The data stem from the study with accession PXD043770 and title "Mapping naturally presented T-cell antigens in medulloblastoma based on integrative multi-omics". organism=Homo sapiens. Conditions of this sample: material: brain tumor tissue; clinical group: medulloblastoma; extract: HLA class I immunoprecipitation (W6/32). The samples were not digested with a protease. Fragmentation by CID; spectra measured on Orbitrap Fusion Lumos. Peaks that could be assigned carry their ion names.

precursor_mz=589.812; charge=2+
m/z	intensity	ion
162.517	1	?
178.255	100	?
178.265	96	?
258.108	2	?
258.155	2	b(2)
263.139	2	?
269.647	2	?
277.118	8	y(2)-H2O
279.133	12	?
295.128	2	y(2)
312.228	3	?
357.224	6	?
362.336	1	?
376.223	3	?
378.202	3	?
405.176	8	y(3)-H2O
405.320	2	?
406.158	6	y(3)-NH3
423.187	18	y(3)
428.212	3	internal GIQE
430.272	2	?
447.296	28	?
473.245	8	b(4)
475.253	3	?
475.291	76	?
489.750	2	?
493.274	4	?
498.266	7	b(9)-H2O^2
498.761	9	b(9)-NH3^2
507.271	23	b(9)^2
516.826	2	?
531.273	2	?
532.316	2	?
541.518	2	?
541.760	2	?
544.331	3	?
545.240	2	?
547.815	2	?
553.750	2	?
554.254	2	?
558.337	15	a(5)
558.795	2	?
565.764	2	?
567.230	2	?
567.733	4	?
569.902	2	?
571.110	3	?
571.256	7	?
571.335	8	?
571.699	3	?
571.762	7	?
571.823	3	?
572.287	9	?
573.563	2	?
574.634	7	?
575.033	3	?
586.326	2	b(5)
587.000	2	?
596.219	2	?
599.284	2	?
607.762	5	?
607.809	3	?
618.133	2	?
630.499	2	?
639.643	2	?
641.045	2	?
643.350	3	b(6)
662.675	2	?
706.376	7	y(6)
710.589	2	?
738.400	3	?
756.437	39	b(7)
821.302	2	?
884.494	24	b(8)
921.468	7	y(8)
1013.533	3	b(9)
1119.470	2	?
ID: TRTNIGIQEF, 99%
Mods: none
Formula: C51H83N15O17
Bonds covered: 7 of 9
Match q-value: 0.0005
Order not fixed by the main ion series: T1-R2, T3-N4